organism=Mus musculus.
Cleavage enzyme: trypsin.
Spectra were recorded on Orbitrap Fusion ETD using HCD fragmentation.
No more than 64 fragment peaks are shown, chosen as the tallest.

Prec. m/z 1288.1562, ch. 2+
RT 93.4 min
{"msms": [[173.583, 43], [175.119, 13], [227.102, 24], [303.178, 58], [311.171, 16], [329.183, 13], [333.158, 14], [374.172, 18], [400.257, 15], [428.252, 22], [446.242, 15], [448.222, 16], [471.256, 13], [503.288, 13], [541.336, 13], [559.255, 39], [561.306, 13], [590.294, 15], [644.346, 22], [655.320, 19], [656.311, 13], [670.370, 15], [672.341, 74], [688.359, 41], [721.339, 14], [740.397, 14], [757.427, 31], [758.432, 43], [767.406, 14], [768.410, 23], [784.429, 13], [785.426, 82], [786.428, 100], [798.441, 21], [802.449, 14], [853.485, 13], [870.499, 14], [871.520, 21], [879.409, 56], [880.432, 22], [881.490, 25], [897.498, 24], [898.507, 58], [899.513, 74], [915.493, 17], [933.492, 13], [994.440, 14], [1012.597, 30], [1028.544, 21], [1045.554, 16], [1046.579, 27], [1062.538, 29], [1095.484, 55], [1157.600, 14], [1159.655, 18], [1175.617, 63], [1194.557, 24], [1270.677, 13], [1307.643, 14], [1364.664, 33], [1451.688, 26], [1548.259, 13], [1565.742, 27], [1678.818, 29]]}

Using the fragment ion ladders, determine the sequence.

Since the precursor at m/z 1288.1562 has charge 2+, its neutral mass is 2574.298 Da.

y ions: C-terminus first, starting mass water plus a proton (19.018):
y1 175.119: +156.101 = R
y2 303.178: +128.059 = Q
y? 590.294: +287.116 = maybe T + W; order not shown
y? 721.339: +131.045 = M
y? 879.409: +158.070 = maybe A + S, or G + T; order not shown
y? 994.440: +115.031 = D
y? 1095.484: +101.044 = T
y? 1194.557: +99.073 = V
y? 1307.643: +113.086 = L/I
y? 1364.664: +57.021 = G
y? 1451.688: +87.024 = S
y? 1565.742: +114.054 = N
y? 1678.818: +113.076 = L/I
What is left from the last y ion to MH+: 896.49 = a stretch of undetermined residues

b ladder (N-terminus first), start = proton (1.007):
b? 329.183: +328.176 = a stretch of undetermined residues
b? 428.252: +99.069 = V
b? 541.336: +113.084 = L/I
b? 670.370: +129.034 = E
b? 798.441: +128.071 = Q
b? 897.498: +99.057 = V

The steps fix [gap 328.176]VLEQVLNSGLVTD[gap 158.070]M[gap 287.116]QR, where a mass stands for residues that they leave open. Mass does not tell L from I, so L stands for either.

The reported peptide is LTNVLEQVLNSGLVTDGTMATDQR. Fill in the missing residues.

328.176: LTN, 328.175 by calculation
158.070: GT, 158.069 by calculation
287.116: ATD, 287.112 by calculation
The whole peptide comes to 2574.296 Da, against 2574.298 measured.

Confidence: 0.99
Peaks accounted for: y2 (303.18) | y8 (879.41) | y10 (1095.48) | y13 (1364.66) | y16 (1678.82) | y15 (1565.74) | y14 (1451.69) | y11 (1194.56) | b8 (897.50) | b4 (428.25) | y17-18(2+) (880.43) | b7 (798.44) | b3-18 (311.17) | a4 (400.26) | y5 (590.29) | b6 (670.37) | y9 (994.44) | y12 (1307.64) | y6 (721.34) | y1 (175.12) | b3 (329.18) | b5 (541.34)